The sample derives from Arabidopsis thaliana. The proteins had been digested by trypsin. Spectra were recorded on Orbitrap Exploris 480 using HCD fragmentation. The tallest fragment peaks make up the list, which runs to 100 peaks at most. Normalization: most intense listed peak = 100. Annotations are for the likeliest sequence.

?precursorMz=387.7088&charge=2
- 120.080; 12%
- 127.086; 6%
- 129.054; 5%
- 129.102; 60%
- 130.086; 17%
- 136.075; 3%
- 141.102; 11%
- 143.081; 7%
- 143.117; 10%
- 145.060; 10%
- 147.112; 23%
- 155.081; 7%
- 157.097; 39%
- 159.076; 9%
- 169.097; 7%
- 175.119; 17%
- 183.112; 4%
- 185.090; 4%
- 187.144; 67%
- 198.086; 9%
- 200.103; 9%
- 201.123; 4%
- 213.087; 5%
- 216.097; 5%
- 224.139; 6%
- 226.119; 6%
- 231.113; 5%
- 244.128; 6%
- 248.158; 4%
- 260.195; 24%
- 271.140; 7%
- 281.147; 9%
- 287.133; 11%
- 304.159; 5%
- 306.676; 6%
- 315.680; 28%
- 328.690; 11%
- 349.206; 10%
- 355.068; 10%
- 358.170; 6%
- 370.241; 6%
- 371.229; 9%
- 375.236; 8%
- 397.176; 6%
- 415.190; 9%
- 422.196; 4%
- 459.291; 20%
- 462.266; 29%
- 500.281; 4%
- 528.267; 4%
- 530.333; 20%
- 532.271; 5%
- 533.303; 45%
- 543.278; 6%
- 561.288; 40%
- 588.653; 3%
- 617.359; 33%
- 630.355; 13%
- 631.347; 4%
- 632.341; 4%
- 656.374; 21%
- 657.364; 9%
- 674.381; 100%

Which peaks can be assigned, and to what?
145.060 b2, 175.119 y1, 306.676 y6-H2O²⁺, 315.680 y6²⁺, 375.236 y3, 462.266 y4, 533.303 y5, 630.355 y6

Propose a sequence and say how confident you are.
SGPASSLR (prob. 0.95)
Probable co-eluting peptide: VGSAAQIK/2 at m/z 387.23, with 147.112 y1, 157.097 b2, 244.128 b3, 260.195 y2, 459.291 y4, 617.359 y6, 674.381 y7